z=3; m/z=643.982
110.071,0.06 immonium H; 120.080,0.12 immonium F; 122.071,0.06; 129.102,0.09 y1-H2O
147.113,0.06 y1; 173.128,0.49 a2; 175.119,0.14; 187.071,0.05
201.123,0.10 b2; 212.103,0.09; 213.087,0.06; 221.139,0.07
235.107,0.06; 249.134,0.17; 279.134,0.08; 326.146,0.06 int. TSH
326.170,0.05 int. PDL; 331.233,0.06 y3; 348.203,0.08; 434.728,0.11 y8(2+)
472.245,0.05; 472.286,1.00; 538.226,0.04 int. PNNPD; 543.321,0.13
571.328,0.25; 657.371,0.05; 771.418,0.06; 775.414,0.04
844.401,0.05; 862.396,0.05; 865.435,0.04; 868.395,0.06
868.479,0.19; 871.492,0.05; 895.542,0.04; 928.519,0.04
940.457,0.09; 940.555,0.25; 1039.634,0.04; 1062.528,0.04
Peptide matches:
  TVSTSHSGSFAPNNPDLAK (probable)
Mods: none
Molecular formula: C82H128N24O30
Monoisotopic mass: 1928.9228 Da
Organism: Homo sapiens
Measured neutral mass: 1928.924 Da
Order taken from the database: T1-V2, S3-A11, P12-D16, L17-A18

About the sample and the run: Organism: Homo sapiens. Conditions of this sample: clinical group: histologically normal; time: adult; material: adrenal gland; extract: SDS-PAGE gel protein fractionation; method: gel fractionation, LTQ Orbitrap Elite; fraction: 10. The experiment used HCD for fragmentation.